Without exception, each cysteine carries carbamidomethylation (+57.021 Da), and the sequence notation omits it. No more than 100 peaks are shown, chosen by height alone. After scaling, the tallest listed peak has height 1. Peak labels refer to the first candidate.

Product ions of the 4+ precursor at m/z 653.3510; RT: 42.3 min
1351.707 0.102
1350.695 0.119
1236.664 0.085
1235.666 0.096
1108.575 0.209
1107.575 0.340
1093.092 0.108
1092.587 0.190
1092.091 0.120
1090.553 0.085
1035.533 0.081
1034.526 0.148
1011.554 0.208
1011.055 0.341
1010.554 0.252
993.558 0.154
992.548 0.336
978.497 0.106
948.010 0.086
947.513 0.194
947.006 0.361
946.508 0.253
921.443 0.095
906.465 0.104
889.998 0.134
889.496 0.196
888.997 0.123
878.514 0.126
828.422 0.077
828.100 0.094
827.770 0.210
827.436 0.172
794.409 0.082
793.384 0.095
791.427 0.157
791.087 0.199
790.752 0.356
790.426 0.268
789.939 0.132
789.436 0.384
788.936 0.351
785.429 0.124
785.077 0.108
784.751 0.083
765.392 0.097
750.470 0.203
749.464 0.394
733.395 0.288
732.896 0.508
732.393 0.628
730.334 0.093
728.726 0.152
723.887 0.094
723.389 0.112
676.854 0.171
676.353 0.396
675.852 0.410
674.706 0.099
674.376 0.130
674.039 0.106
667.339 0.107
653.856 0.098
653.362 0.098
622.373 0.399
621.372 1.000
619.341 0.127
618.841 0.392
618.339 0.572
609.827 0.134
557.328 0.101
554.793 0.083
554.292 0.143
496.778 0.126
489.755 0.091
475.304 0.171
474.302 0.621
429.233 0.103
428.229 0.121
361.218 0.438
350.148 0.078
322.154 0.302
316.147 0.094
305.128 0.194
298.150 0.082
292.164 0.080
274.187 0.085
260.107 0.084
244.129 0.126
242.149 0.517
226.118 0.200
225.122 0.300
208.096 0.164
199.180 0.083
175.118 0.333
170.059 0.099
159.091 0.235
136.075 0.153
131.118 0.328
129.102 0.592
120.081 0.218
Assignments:
mz,ion
120.081,immonium F
136.075,immonium Y
159.091,immonium W
175.118,y1
225.122,b2-NH3
242.149,b2
244.129,internal-KD
274.187,y2
292.164,internal-YK
316.147,internal-DSL
322.154,internal-WY-CO
350.148,internal-WY
361.218,y3
428.229,b3
429.233,internal-DSLL
474.302,y4
475.304,y4+i
496.778,y8²⁺
554.292,y9²⁺
554.793,y9²⁺+i
609.827,y10-NH3²⁺
618.339,y10²⁺
618.841,y10²⁺+i
619.341,y10²⁺+2i
621.372,y5
622.373,y5+i
667.339,y11-NH3²⁺
674.039,y17³⁺
674.376,y17³⁺+i
674.706,y17³⁺+2i
675.852,y11²⁺
676.353,y11²⁺+i
676.854,y11²⁺+2i
723.389,y12-H2O²⁺
723.887,y12-H2O²⁺+i
732.393,y12²⁺
732.896,y12²⁺+i
733.395,y12²⁺+2i
749.464,y6
750.470,y6+i
788.936,y13²⁺
789.436,y13²⁺+i
789.939,y13²⁺+2i
790.426,y19³⁺
878.514,y7
888.997,y15²⁺
889.496,y15²⁺+i
889.998,y15²⁺+2i
921.443,b7
946.508,y16²⁺
947.006,y16²⁺+i
947.513,y16²⁺+2i
948.010,y16²⁺+3i
992.548,y8
993.558,y8+i
1010.554,y17²⁺
1011.055,y17²⁺+i
1011.554,y17²⁺+2i
1034.526,b8
1035.533,b8+i
1090.553,y9-NH3
1092.091,y18²⁺
1092.587,y18²⁺+i
1093.092,y18²⁺+2i
1107.575,y9
1108.575,y9+i
1235.666,y10
1236.664,y10+i
1350.695,y11
1351.707,y11+i
ID: IQWYKDSLLLDKDNEKFLSVR (99%)
PTMs: none
Chemical formula: C120H188N30O35
Bonds covered: 19 of 20
Precursor neutral mass: 2609.375 Da

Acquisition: Sample origin: Homo sapiens. Digestion: trypsin. The data were collected using HCD fragmentation.